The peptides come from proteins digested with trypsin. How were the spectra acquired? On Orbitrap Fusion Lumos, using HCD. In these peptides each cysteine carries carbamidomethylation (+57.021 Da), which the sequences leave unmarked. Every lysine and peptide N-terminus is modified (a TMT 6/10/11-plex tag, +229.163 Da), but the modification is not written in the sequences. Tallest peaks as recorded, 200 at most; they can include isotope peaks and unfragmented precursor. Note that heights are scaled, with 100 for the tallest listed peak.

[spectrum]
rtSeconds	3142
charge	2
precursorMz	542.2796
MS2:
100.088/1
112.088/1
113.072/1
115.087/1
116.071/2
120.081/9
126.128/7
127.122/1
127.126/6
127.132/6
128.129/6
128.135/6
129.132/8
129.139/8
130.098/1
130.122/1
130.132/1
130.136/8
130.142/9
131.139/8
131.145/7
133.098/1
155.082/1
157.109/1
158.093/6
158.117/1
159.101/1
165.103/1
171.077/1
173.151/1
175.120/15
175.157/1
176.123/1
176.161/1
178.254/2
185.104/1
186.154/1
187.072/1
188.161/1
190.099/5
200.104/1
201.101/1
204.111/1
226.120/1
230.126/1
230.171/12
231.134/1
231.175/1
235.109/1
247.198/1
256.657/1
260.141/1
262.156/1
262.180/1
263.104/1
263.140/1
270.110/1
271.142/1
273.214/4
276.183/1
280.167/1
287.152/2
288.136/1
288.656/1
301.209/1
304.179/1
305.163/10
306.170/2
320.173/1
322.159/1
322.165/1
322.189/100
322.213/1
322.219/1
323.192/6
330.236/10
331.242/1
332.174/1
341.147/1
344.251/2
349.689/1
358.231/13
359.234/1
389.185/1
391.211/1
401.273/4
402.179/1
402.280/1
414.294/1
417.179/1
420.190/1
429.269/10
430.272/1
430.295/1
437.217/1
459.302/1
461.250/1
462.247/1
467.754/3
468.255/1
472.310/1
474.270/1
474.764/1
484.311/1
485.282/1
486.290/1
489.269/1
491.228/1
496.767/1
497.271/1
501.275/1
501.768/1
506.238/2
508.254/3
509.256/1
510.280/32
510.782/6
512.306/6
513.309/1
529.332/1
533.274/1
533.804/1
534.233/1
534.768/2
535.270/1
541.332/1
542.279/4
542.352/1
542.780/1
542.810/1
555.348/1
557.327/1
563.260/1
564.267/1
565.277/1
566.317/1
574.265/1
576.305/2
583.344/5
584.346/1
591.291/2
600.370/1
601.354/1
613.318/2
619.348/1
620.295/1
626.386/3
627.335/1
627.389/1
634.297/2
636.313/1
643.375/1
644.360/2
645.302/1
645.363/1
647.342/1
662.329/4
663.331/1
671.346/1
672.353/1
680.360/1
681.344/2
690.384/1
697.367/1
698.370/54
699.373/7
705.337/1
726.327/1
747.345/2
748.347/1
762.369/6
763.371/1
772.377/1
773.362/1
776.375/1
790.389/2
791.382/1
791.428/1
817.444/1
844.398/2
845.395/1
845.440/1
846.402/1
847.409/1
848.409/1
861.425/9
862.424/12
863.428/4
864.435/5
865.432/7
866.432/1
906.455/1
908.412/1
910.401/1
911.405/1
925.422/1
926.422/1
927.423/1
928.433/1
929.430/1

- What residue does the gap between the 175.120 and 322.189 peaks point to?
  That is a gap of 147.069, so it matches phenylalanine (F) (residue mass 147.068).

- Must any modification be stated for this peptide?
  Yes, it carries oxidation on M3.

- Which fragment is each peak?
  175.120 -> y1 +R | 322.189 -> y2 +F | 437.217 -> y3 +D | 508.254 -> y4 +A | 726.327 -> y6 +AM[Oxidation] | 358.231 -> b1 +Q | 429.269 -> b2 +A | 576.305 -> b3 +M[Oxidation] | 647.342 -> b4 +A | 762.369 -> b5 +D | 157.109 -> y1-H2O | 158.093 -> y1-NH3 | 304.179 -> y2-H2O | 305.163 -> y2-NH3 | 420.190 -> y3-NH3 | 491.228 -> y4-NH3 | 591.291 -> y5-CH4SO | 662.329 -> y6-CH4SO | 512.306 -> b3-CH4SO | 583.344 -> b4-CH4SO | 698.370 -> b5-CH4SO | 845.440 -> b6-CH4SO | 330.236 -> a1 | 401.273 -> a2 | 619.348 -> a4 | 510.280 -> parent-CH4SO 2+ | 533.274 -> parent-H2O 2+ | 542.279 -> parent 2+ | 187.072 -> internal AD | 235.109 -> internal DF-CO | 263.104 -> internal DF | 112.088 -> Imm-R-NH3 | 120.081 -> Imm-F | 230.171 -> tag ion | 126.128 -> tag reporter | 127.122 -> tag reporter | 127.126 -> tag reporter | 127.132 -> tag reporter | 128.129 -> tag reporter | 128.135 -> tag reporter | 129.132 -> tag reporter | 129.139 -> tag reporter | 130.132 -> tag reporter | 130.136 -> tag reporter | 130.142 -> tag reporter | 131.139 -> tag reporter | 131.145 -> tag reporter | 176.123 -> y1 13C | 231.175 -> tag ion 13C | 323.192 -> y2 13C | 331.242 -> a1 13C | 359.234 -> b1 13C | 402.280 -> a2 13C | 430.272 -> b2 13C | 509.256 -> y4 13C | 510.782 -> parent-CH4SO 2+ 13C | 513.309 -> b3-CH4SO 13C | 542.780 -> parent 2+ 13C | 584.346 -> b4-CH4SO 13C | 663.331 -> y6-CH4SO 13C | 699.373 -> b5-CH4SO 13C | 763.371 -> b5 13C

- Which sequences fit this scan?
  QAM[Oxidation]ADFR
Est. probability: 99%

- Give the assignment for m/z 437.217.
  You are looking at y3 at m/z 437.217, which corresponds to the last 3 residues (DFR), charge 1+.

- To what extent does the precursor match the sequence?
  The calculated m/z comes out at 542.2764, for an error of +6.0 ppm.

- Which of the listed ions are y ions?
  y1, y2, y3, y4 and y6.